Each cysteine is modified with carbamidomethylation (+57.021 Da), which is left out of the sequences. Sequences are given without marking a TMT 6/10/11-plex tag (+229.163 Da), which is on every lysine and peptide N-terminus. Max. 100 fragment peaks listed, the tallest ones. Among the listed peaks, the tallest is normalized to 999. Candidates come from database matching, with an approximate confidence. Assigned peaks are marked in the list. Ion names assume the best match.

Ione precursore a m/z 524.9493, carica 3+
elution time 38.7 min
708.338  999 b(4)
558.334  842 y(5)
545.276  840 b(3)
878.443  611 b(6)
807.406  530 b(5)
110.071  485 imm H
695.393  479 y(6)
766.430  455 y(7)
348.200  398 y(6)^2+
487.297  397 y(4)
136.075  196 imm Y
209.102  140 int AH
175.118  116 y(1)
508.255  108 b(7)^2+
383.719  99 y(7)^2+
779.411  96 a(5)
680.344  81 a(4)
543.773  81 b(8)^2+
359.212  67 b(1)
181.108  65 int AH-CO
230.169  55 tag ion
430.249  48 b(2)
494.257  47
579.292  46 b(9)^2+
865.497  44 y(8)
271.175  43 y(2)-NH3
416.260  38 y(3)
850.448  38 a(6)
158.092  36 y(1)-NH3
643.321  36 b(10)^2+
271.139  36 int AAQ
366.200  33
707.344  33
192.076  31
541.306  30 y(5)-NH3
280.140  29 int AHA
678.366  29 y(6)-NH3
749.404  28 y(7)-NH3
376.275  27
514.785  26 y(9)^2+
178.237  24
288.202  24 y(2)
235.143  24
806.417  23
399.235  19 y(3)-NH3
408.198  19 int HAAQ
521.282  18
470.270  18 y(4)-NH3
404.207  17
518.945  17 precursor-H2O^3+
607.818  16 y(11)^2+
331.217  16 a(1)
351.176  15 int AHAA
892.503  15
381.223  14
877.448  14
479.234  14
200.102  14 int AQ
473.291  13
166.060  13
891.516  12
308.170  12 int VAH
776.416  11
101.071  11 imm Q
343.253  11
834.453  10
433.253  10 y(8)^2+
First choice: EADYVAHAAQLR
Assignment confidence: 0.99
Molecular formula: C66[13C]4H110N19[15N]O21; Error: +0.1 ppm; Intensity explained: 95%; Measured neutral mass: 1571.826 Da; Order not shown by the fragments: none

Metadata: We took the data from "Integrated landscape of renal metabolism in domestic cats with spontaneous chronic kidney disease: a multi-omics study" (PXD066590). Source species: Felis catus. Sample details: material: kidney cortex. The peptides come from proteins digested with trypsin. The mass spectrometer was Orbitrap Fusion Lumos.